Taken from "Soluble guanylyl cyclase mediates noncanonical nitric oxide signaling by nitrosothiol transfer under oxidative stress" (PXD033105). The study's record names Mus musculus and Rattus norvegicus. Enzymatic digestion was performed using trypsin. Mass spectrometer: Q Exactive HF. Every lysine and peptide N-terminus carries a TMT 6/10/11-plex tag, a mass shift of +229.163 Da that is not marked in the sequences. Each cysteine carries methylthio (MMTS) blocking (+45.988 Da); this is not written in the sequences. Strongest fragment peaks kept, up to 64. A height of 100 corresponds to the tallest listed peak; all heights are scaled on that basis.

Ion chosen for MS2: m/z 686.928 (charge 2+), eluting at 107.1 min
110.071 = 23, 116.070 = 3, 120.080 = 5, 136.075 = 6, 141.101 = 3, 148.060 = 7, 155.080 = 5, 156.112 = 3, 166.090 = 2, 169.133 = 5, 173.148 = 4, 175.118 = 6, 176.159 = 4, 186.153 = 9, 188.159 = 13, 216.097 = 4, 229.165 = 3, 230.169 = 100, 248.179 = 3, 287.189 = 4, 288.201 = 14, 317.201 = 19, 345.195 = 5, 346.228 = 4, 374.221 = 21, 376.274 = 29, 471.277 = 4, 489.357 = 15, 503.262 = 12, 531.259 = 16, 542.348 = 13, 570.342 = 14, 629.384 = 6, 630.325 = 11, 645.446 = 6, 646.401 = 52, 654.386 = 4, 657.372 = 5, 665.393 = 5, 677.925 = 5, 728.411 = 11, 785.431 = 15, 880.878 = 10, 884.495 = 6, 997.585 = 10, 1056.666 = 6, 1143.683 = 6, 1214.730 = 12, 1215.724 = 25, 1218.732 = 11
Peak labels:
y1 +K: 376.274
y2 +I: 489.357
y4 +GV: 645.446
b1 +S: 317.201
b2 +G: 374.221
b3 +P: 471.277
b4 +V: 570.342
b5 +S: 657.372
b6 +A: 728.411
b7 +G: 785.431
b8 +V: 884.495
b9 +I: 997.585
a2: 346.228
a4: 542.348
parent-H2O++: 677.925
int(SAG): 216.097
intact tag: 230.169
Peptide matches:
* SGPVSAGVIK | 0.99
Mods: only the fixed ones; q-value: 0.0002; Precursor neutral mass: 1371.841 Da; Stretches of unproven order: none